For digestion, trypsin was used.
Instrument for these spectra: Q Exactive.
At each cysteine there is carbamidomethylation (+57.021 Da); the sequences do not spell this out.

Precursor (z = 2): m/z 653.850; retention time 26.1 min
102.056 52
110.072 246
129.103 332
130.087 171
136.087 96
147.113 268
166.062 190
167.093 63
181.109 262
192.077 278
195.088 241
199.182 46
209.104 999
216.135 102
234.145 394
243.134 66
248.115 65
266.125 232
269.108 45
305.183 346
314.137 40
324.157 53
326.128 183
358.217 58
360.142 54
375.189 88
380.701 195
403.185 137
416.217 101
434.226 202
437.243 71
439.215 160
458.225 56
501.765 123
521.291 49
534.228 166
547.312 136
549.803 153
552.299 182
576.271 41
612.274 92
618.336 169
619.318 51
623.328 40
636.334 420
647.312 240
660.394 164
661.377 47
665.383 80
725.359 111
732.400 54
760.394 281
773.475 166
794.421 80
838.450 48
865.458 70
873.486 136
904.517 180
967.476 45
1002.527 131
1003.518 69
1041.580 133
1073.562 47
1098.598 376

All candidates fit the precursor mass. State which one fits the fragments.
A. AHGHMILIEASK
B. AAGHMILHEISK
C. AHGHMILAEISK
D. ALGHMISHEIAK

Answer: A, AHGHMILIEASK. b and y ions matched to peaks: 26 for A, 5 for B, 21 for C and 3 for D.

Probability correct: 99%
Peak identities: 147.113: y1 +K, 234.145: y2 +S, 305.183: y3 +A, 434.226: y4 +E, 547.312: y5 +I, 660.394: y6 +L, 773.475: y7 +I, 904.517: y8 +M, 1041.580: y9 +H, 521.291: y9 2+, 1098.598: y10 +G, 549.803: y10 2+, 618.336: y11 2+ +H, 209.104: b2 +AH, 266.125: b3 +G, 403.185: b4 +H, 534.228: b5 +M, 647.312: b6 +I, 324.157: b6 2+, 760.394: b7 +L, 380.701: b7 2+, 873.486: b8 +I, 437.243: b8 2+, 1002.527: b9 +E, 501.765: b9 2+, 1073.562: b10 +A, 129.103: y1-H2O, 130.087: y1-NH3, 216.135: y2-H2O, 416.217: y4-H2O, 248.115: b3-H2O, 181.109: a2, 375.189: a4, 619.318: a6, 732.400: a7, 167.093: int HG-CO, 195.088: int HG, 243.134: int IE, 269.108: int HM, 326.128: int GHM, 358.217: int MIL, 439.215: int GHMI, 102.056: E immonium, 110.072: H immonium